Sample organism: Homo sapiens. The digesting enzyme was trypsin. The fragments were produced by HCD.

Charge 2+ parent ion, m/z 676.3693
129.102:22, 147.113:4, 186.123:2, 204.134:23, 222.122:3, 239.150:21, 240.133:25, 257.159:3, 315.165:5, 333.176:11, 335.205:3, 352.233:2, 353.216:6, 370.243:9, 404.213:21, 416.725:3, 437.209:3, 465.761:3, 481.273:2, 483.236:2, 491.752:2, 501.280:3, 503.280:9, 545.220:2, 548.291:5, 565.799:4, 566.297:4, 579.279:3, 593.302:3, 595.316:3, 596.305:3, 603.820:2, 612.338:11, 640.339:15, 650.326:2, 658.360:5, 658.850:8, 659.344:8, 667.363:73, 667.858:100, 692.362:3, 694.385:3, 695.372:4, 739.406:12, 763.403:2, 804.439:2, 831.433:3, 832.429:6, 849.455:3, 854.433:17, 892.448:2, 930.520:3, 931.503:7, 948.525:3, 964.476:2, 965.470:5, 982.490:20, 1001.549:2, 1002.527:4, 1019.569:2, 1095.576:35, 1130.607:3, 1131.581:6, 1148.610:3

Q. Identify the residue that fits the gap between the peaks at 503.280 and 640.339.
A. Observed 137.059, residue mass 137.059, matched to histidine (H).

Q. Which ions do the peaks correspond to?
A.
147.113	y1 +K
204.134	y2 +G
333.176	y3 +E
404.213	y4 +A
503.280	y5 +V
640.339	y6 +H
739.406	y7 +V
854.433	y8 +D
982.490	y9 +Q
491.752	y9^2
1095.576	y10 +L
548.291	y10^2
612.338	y11^2 +K
257.159	b2 +QK
370.243	b3 +L
849.455	b7
948.525	b8 +V
1019.569	b9 +A
1148.610	b10 +E
129.102	y1-H2O
186.123	y2-H2O
315.165	y3-H2O
964.476	y9-H2O
965.470	y9-NH3
483.236	y9-NH3^2
603.820	y11-NH3^2
239.150	b2-H2O
240.133	b2-NH3
352.233	b3-H2O
353.216	b3-NH3
481.273	b4-NH3
595.316	b5-H2O
596.305	b5-NH3
694.385	b6-H2O
695.372	b6-NH3
832.429	b7-NH3
930.520	b8-H2O
931.503	b8-NH3
465.761	b8-H2O^2
1001.549	b9-H2O
1002.527	b9-NH3
501.280	b9-H2O^2
1131.581	b10-NH3
565.799	b10-H2O^2
667.363	p-H2O^2
667.858	p-NH3^2
437.209	int(HVAE)
566.297	b10-H2O^2 M+1

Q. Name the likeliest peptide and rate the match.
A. QKLQDVHVAEGK - 99%

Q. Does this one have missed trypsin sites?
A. The count is 1, after K2.